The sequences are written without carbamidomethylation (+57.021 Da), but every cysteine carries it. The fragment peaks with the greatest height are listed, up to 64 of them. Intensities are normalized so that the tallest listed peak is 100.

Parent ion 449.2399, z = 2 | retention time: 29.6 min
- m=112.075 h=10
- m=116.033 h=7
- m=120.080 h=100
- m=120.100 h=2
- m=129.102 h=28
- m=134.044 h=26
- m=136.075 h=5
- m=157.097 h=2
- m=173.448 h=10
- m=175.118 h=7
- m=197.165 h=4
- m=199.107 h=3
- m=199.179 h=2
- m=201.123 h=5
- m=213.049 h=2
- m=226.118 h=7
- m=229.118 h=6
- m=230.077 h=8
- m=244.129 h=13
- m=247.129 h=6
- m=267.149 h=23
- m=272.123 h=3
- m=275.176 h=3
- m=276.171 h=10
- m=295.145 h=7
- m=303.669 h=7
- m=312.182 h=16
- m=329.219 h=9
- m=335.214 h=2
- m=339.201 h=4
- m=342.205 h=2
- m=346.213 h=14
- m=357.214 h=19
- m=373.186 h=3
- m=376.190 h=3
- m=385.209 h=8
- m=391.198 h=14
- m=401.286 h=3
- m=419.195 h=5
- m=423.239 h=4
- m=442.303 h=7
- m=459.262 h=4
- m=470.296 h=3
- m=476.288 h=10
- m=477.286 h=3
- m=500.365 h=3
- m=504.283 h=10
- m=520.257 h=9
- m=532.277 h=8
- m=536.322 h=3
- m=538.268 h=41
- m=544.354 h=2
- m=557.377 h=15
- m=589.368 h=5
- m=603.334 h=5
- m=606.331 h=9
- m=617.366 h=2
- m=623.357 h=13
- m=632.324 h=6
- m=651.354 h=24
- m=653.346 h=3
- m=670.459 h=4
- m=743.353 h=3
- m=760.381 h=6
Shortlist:
* FFKDIID (0.95)
Monoisotopic mass: 896.4644 Da
Error: +1.0 ppm
Explained intensity: 56%
Bonds covered: 5 of 6
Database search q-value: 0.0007
Protein match: Chaperone protein DnaJ (dnaJ, Q8RH03)
Taxon: Fusobacterium nucleatum
Order not fixed by the main ion series: none
Ion assignments:
- y(1), 134.044
- y(2), 247.129
- y(5), 603.334
- b(2), 295.145
- b(3), 423.239
- b(4), 538.268
- b(5), 651.354
- y(1)-18, 116.033
- y(2)-18, 229.118
- y(3)-18, 342.205
- b(4)-18, 520.257
- a(2), 267.149
- a(5), 623.357
- internal-KD, 244.129
- internal-FK, 276.171
- internal-KDI, 357.214
- internal-FKD, 391.198
- internal-KDII, 470.296
- internal-FKDI, 504.283
- Imm-F, 120.080

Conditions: organism=Fusobacterium nucleatum subsp. nucleatum ATCC 23726. Conditions of this sample: strain: ATCC 23726. Proteins were subjected to digestion with trypsin. MS/MS on Orbitrap Fusion, fragmentation by HCD.